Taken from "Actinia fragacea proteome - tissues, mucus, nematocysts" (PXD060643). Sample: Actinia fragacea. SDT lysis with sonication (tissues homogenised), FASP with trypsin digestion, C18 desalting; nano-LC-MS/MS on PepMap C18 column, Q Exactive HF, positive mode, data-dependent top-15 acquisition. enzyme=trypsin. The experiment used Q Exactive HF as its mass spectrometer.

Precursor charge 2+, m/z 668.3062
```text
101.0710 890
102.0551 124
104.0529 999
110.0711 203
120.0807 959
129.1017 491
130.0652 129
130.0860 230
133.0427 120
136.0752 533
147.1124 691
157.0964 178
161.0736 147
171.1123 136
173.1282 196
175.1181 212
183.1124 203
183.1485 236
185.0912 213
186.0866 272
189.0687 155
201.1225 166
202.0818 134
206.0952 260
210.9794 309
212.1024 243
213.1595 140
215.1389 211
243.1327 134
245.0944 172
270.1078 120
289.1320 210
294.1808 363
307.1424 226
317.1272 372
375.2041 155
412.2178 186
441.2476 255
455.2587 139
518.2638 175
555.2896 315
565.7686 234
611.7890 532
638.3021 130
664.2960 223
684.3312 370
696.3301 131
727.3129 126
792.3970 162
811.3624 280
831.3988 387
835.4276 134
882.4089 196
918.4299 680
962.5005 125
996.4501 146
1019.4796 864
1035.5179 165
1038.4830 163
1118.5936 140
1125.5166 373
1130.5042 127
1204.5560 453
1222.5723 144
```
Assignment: MGQTSFENFFK
Confidence: very high, 99%
Formula: C61H86N14O18S
Mass error: +1.0 ppm
Explained intensity: 52%
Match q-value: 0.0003
Protein match: Uncharacterized protein LOC116292500 (LOC116292500, A0A6P8HL91)
Neutral mass: 1334.598 Da
Fragment assignments:
y1 147.1124
y2 294.1808
y3 441.2476
y4 555.2896
y5 684.3312
y6 831.3988
y7 918.4299
y8 1019.4796
y10 1204.5560
b2 189.0687
b3 317.1272
y1-H2O 129.1017
y1-NH3 130.0860
y9-NH3 1130.5042
a2 161.0736
a3 289.1320
int. GQ 186.0866
imm Q 101.0710
imm E 102.0551
imm M 104.0529
imm F 120.0807
Another precursor seems to contribute: IPSNLFDELC[+57.0215]K/2 at m/z 668.33, with y2 307.1424, b4 412.2178, y5 664.2960, y6 811.3624, y8 1038.4830, y9 1125.5166, y10 1222.5723